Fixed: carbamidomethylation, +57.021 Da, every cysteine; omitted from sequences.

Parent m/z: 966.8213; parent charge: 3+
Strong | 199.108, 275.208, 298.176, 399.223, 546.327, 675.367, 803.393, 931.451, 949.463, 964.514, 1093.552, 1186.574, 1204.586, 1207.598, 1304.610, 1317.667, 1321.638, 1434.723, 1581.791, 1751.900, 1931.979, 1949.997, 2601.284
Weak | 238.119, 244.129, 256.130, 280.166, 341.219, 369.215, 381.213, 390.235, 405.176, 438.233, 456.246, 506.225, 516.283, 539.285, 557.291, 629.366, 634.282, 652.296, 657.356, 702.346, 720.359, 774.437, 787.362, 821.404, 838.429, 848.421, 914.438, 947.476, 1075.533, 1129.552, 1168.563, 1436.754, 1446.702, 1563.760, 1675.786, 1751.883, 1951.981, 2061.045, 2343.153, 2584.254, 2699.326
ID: TPVTGTYTQPTGLFINNEW[+3.9949]VEGVDKK (medium, 65%) or PTVTGTYTQPTGLFINNEW[+3.9949]VEGVDKK (very low, 25%)
Ion assignments (best match): 275.208 y2 +KK | 390.235 y3 +D | 546.327 y5 +GV | 675.367 y6 +E | 774.437 y7 +V | 964.514 y8 +W[+3.9949] | 1093.552 y9 +E | 1207.598 y10 +N | 1321.638 y11 +N | 1434.723 y12 +I | 1581.791 y13 +F | 1751.900 y15 +GL | 1949.997 y17 +PT | 2601.284 y23 | 199.108 b2 +TP | 298.176 b3 +V | 399.223 b4 +T | 456.246 b5 +G | 557.291 b6 +T | 720.359 b7 +Y | 821.404 b8 +T | 949.463 b9 +Q | 1204.586 b12 +PTG | 1317.667 b13 +L | 657.356 y6-18 | 947.476 y8-17 | 1075.533 y9-18 | 1304.610 y11-17 | 1931.979 y17-18 | 2061.045 y18-17 | 2584.254 y23-17 | 280.166 b3-18 | 381.213 b4-18 | 438.233 b5-18 | 539.285 b6-18 | 702.346 b7-18 | 803.393 b8-18 | 931.451 b9-18 | 1129.552 b11-18 | 1186.574 b12-18 | 238.119 int(PTG-18) | 244.129 int(DK) | 256.130 int(PTG) | 369.215 int(PTGL) | 516.283 int(PTGLF) | 629.366 int(PTGLFI)

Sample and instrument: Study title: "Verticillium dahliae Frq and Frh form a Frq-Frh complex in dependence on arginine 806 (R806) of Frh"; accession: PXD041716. Origin (species): Verticillium dahliae JR2. Conditions of this sample: strain: JR2; material: mycelium; medium: simulated xylem medium; time: 2 days; extract: GFP pull-down eluate. The peptides result from digestion with trypsin. Spectra were acquired on Q Exactive HF. Where isotope peaks gave a fragment's charge, it was converted to its singly charged m/z.